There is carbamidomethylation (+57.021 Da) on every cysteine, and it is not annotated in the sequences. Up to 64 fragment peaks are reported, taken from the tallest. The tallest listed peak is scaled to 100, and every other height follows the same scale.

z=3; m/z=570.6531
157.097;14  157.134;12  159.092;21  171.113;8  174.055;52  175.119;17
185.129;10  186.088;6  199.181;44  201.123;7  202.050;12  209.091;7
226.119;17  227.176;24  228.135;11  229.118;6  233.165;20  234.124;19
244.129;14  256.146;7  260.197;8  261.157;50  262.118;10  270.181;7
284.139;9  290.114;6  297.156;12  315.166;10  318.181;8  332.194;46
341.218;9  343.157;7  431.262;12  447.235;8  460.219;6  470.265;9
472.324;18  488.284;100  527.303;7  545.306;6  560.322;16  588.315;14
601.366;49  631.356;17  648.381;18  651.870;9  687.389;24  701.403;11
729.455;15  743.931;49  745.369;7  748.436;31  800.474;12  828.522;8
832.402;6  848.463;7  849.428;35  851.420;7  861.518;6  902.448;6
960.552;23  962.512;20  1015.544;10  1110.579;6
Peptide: NFKGLAW[+31.9898]LFLGVANK
Match confidence: fairly confident
Chemical formula: C82H124N20O20 | Monoisotopic mass: 1708.9301 Da | Explained intensity: 52% | Bond coverage: 11 of 14 | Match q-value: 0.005 | Precursor neutral mass: 1708.937 Da | Order taken from the database: N1-F2, K3-G4, N14-K15
Assigned peaks:
157.10	int(GV)
157.13	int(LA-CO)
159.09	imm(W)
171.11	int(GL)
185.13	int(LA)
186.09	int(AN)
228.14	int(GVA)
234.12	a2
244.13	y2-NH3
261.16	y2
262.12	b2
270.18	int(LGV)
290.11	int(AW[+31.9898])
315.17	y3-NH3
318.18	int(FLG)
332.19	y3
341.22	int(LGVA)
431.26	y4
447.24	b4
460.22	int(GLAW[+31.9898])
488.28	y5
560.32	b5
601.37	y6
631.36	b6
748.44	y7
832.40	b7-NH3
849.43	b7
861.52	y8
962.51	b8

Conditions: The peptides come from proteins digested with trypsin. Tandem mass spectra were obtained on Q Exactive.